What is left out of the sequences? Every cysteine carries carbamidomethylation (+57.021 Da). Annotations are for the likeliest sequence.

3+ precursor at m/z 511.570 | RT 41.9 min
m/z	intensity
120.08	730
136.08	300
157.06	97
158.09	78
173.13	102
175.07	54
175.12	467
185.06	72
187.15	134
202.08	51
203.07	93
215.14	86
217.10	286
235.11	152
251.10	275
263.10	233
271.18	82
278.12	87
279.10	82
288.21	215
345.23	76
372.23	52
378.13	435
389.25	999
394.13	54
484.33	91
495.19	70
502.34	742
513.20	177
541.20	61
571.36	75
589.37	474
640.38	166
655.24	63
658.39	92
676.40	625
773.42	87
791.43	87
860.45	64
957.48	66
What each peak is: y1 +R at 175.12 | y2 +L at 288.21 | y3 +T at 389.25 | y4 +L at 502.34 | y5 +S at 589.37 | y6 +S at 676.40 | y7 +D at 791.43 | b2 +FD at 263.10 | b3 +D at 378.13 | b4 +Y at 541.20 | b5 +N at 655.24 | y1-NH3 at 158.09 | y2-NH3 at 271.18 | y3-NH3 at 372.23 | y4-H2O at 484.33 | y5-H2O at 571.36 | y6-H2O at 658.39 | y7-H2O at 773.42 | y8-H2O at 860.45 | a2 at 235.11 | a4 at 513.20 | int. SS-H2O at 157.06 | int. SS at 175.07 | int. SD-H2O at 185.06 | int. LT-CO at 187.15 | int. NS at 202.08 | int. SD at 203.07 | int. LT at 215.14 | int. DY-CO at 251.10 | int. YN at 278.12 | int. DY at 279.10 | int. DDY at 394.13 | imm F at 120.08 | imm Y at 136.08
ID: FDDYNSDSSLTLR
Confidence: almost certain
Other possibilities: none close
Chemical formula: C65H97N17O26
Monoisotopic mass: 1531.6791 Da
Share of listed intensity explained: 91%
Cleavages seen: 11 of 12
Taxon: Homo sapiens

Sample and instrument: In terms of species, the sample is from Homo sapiens. The proteins had been digested by trypsin. Fragmentation | HCD.